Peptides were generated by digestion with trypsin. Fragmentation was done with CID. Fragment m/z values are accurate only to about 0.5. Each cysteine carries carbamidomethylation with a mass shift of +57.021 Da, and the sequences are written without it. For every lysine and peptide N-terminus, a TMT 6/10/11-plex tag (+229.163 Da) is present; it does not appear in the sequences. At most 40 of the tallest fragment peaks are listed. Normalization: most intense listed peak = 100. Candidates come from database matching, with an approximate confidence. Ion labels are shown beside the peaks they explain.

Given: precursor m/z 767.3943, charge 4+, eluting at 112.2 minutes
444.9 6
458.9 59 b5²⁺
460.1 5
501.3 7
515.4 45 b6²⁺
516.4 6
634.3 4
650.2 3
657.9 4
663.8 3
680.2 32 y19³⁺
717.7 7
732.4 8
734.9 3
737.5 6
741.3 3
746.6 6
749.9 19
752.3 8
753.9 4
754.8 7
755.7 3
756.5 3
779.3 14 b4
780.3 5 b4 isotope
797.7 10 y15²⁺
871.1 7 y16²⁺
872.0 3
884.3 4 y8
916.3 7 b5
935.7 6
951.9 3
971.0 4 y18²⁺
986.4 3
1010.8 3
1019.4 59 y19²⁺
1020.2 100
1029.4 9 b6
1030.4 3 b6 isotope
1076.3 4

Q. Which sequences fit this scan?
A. FCLEHLPAEFPSLEALVESHAGVER
Est. probability: 99%
Runners-up: n/a

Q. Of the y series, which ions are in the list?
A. y8, y15, y16, y18 and y19.

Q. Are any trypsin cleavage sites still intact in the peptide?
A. The peptide contains none.

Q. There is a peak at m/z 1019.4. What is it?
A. What appears at m/z 1019.4 is y19²⁺, namely the last 19 residues (PAEFPSLEALVESHAGVER), charge 2+.